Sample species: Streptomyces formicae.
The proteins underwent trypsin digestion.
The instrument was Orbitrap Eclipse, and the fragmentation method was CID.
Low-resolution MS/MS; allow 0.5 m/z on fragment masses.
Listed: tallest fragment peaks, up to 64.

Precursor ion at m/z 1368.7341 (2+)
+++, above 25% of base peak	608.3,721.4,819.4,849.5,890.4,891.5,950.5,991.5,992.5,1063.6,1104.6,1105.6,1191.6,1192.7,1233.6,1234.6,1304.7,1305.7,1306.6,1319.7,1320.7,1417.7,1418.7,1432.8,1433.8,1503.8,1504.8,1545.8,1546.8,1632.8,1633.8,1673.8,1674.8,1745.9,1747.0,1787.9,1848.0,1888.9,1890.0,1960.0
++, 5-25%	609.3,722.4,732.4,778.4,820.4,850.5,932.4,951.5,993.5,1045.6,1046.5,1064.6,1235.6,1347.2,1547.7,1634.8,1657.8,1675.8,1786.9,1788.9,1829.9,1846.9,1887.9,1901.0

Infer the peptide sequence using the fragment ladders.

For precursor m/z 1368.7341 and charge 2+: neutral mass 2735.454 Da.

Start at 19.018 (water plus a proton) and follow the y series from the C-terminus:
y ion 732.4: +713.4 = a stretch of undetermined residues
y ion 819.4: +87.0 = S
y ion 890.4: +71.0 = A
y ion 991.5: +101.1 = T
y ion 1104.6: +113.1 = L/I
y ion 1233.6: +129.0 = E
y ion 1304.7: +71.1 = A
y ion 1417.7: +113.0 = L/I
y ion 1545.8: +128.1 = Q
y ion 1673.8: +128.0 = Q
y ion 1786.9: +113.1 = L/I
y ion 1887.9: +101.0 = T
How far from the last y ion to MH+? 848.6 = a stretch of undetermined residues

The b series is read from the N-terminus and starts from a proton (1.007):
b ion 608.3: +607.3 = a gap consistent with F + R, or M(+15.99) + R, after taking off the terminal +304.21
b ion 721.4: +113.1 = L/I
b ion 778.4: +57.0 = G
b ion 849.5: +71.1 = A
b ion 950.5: +101.0 = T
b ion 1063.6: +113.1 = L/I
b ion 1191.6: +128.0 = Q
b ion 1319.7: +128.1 = Q
b ion 1432.8: +113.1 = L/I
b ion 1503.8: +71.0 = A
b ion 1632.8: +129.0 = E
b ion 1745.9: +113.1 = L/I
b ion 1846.9: +101.0 = T

These steps get as far as <607.3>LGATLQQLAELTAS<713.4>, leaving the gaps open. Any L could be I.

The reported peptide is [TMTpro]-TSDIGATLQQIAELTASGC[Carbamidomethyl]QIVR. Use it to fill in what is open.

[TMTpro]-TSD weighs 607.314, for the gap of 607.3.
GC[Carbamidomethyl]QIVR weighs 713.364, for the gap of 713.4.
Peptide mass: 2735.445 Da (calculated).

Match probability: 99%
Assigned peaks: {"1304.7": "y12", "608.3": "b3", "991.5": "y9", "1432.8": "b11", "1433.8": "b11 13C", "1104.6": "y10", "992.5": "y9 13C", "1632.8": "b13", "1233.6": "y11", "1319.7": "b10", "1234.6": "y11 13C", "890.4": "y8", "721.4": "b4", "1545.8": "y14", "849.5": "b6", "1417.7": "y13", "819.4": "y7", "1191.6": "b9", "1745.9": "b14", "950.5": "b7", "1503.8": "b12", "891.5": "y8 13C", "1063.6": "b8", "1673.8": "y15", "1887.9": "y17", "1045.6": "b8-18", "778.4": "b5", "1901.0": "b16-17", "609.3": "b3 13C", "732.4": "y6", "850.5": "b6 13C", "1064.6": "b8 13C", "1046.5": "b8-18 13C", "722.4": "b4 13C", "951.5": "b7 13C", "1786.9": "y16", "932.4": "b7-18", "1846.9": "b15", "1829.9": "b15-17"}